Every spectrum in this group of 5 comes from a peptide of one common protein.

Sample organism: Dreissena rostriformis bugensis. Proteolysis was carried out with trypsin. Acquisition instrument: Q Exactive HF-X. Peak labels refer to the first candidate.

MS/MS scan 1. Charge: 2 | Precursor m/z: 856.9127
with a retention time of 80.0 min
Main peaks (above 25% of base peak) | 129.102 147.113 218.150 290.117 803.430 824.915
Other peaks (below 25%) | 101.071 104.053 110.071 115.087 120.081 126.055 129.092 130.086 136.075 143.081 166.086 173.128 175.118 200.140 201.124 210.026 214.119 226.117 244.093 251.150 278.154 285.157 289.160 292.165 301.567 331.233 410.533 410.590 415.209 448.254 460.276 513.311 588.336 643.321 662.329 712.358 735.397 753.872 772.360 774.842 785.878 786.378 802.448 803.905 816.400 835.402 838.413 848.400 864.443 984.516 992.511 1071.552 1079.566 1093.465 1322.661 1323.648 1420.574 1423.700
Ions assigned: 147.113: y1+; 218.150: y2+; 331.233: y3+; 460.276: y4+; 588.336: y5+; 735.397: y6+; 864.443: y7+; 1079.566: y9+; 1322.661: y11+; 1423.700: y12+; 712.358: y12++; 785.878: y13++; 143.081: b1+; 290.117: b2+; 129.102: y1-H2O+; 130.086: y1-NH3+; 200.140: y2-H2O+; 201.124: y2-NH3+; 753.872: y13-CH4SO++; 226.117: b2-CH4SO+; 774.842: b13-H2O++; 115.087: a1+; 824.915: p-CH4SO++; 848.400: p-NH3++; 101.071: Q immonium; 104.053: M immonium; 120.081: F immonium; 786.378: y13++ isotope
ID: [Carbamyl]-VM[Oxidation]TDQSKEFQEIAK
Probability: 0.90
Other candidates: none

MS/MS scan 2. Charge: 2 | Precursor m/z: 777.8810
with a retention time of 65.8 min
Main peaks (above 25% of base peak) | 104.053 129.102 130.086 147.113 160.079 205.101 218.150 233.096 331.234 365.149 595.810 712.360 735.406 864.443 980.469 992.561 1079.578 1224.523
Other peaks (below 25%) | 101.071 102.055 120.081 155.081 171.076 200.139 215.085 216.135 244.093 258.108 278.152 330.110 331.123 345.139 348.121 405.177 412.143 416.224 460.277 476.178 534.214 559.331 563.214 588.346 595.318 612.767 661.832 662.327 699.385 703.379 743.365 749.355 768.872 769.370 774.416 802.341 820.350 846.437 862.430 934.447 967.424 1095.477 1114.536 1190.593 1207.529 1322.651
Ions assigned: 147.113: y1+; 218.150: y2+; 331.234: y3+; 460.277: y4+; 588.346: y5+; 735.406: y6+; 864.443: y7+; 1079.578: y9+; 1322.651: y11+; 661.832: y11++; 712.360: y12++; 233.096: b2+; 348.121: b3+; 476.178: b4+; 563.214: b5+; 820.350: b7+; 967.424: b8+; 1095.477: b9+; 1224.523: b10+; 612.767: b10++; 129.102: y1-H2O+; 130.086: y1-NH3+; 200.139: y2-H2O+; 846.437: y7-H2O+; 1190.593: y10-NH3+; 595.318: y10-H2O++; 595.810: y10-NH3++; 215.085: b2-H2O+; 330.110: b3-H2O+; 802.341: b7-H2O+; 205.101: a2+; 768.872: p-H2O++; 769.370: p-NH3++; 216.135: int(SK); 244.093: int(DQ); 258.108: int(QE); 331.123: int(DQS); 345.139: int(TDQ); 405.177: int(EFQ); 101.071: Q immonium; 102.055: E immonium; 104.053: M immonium; 120.081: F immonium
ID: MTDQSKEFQEIAK
Probability: 0.99
Other candidates: none

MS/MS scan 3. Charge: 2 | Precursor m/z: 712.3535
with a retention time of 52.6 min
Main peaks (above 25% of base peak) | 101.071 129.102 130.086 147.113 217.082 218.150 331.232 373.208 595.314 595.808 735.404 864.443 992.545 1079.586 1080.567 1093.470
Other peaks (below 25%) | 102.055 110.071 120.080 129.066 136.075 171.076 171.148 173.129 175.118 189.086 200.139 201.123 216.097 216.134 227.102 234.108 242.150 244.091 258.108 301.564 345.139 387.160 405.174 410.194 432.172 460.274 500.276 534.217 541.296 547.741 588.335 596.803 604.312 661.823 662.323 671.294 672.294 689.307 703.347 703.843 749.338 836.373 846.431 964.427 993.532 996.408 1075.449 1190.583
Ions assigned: 147.113: y1+; 218.150: y2+; 331.232: y3+; 460.274: y4+; 588.335: y5+; 735.404: y6+; 864.443: y7+; 992.545: y8+; 1079.586: y9+; 604.312: y10++; 661.823: y11++; 217.082: b2+; 345.139: b3+; 432.172: b4+; 689.307: b6+; 836.373: b7+; 964.427: b8+; 1093.470: b9+; 129.102: y1-H2O+; 130.086: y1-NH3+; 200.139: y2-H2O+; 201.123: y2-NH3+; 846.431: y7-H2O+; 1190.583: y10-NH3+; 595.314: y10-H2O++; 595.808: y10-NH3++; 671.294: b6-H2O+; 672.294: b6-NH3+; 1075.449: b9-H2O+; 189.086: a2+; 703.347: p-H2O++; 703.843: p-NH3++; 216.097: int(QS); 216.134: int(SK); 244.091: int(DQ); 258.108: int(QE); 405.174: int(EFQ); 534.217: int(EFQE); 101.071: Q immonium; 102.055: E immonium; 120.080: F immonium; 662.323: y11++ isotope
ID: TDQSKEFQEIAK
Probability: 0.99
Other candidates: none

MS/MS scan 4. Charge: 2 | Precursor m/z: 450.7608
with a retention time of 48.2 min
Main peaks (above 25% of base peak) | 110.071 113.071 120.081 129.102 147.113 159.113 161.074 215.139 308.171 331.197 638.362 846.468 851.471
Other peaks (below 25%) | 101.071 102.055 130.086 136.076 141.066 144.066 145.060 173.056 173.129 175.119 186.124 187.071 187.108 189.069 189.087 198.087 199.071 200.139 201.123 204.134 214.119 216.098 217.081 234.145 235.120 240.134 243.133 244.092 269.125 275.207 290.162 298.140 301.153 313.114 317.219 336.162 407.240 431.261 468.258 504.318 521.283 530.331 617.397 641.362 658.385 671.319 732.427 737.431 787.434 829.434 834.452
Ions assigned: 147.113: y1+; 204.134: y2+; 317.219: y3+; 431.261: y4+; 530.331: y5+; 658.385: y6+; 787.434: y7+; 243.133: b2+; 129.102: y1-H2O+; 130.086: y1-NH3+; 186.124: y2-H2O+; 187.108: y2-NH3+; 641.362: y6-NH3+; 215.139: a2+; 101.071: Q immonium; 102.055: E immonium
ID: IEQVNIGK
Probability: 0.99
Other candidates: none

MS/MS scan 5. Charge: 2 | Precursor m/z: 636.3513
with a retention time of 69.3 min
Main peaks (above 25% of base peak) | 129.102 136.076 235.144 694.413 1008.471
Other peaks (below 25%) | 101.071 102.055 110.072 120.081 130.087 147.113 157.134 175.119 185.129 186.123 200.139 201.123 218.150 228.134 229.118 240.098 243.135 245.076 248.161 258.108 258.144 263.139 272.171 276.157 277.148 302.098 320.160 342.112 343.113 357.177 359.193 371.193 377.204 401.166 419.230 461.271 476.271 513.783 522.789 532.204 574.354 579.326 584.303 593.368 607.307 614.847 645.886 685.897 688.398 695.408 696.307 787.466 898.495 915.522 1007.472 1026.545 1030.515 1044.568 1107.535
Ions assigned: 147.113: y1+; 276.157: y2+; 461.271: y4+; 574.354: y5+; 688.398: y6+; 787.466: y7+; 915.522: y8+; 1044.568: y9+; 522.789: y9++; 579.326: y10++; 228.134: b2+; 357.177: b3+; 584.303: b5+; 129.102: y1-H2O+; 130.087: y1-NH3+; 258.144: y2-H2O+; 898.495: y8-NH3+; 513.783: y9-H2O++; 200.139: a2+; 371.193: int(IEQ); 101.071: Q immonium; 102.055: E immonium
ID: [Carbamyl]-AIEQVNIGKEK
Probability: 0.85
Other candidates: none

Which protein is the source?
Mammalian ependymin-related protein 1-like (DPMN_088273, A0A9D4KTU5, Dreissena polymorpha).

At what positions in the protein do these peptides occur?
VMTDQSKEFQEIAK (33-46), MTDQSKEFQEIAK (34-46), TDQSKEFQEIAK (35-46), AIEQVNIGKEK (58-68), IEQVNIGK (59-66).

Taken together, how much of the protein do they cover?
25 of its 193 residues (13%).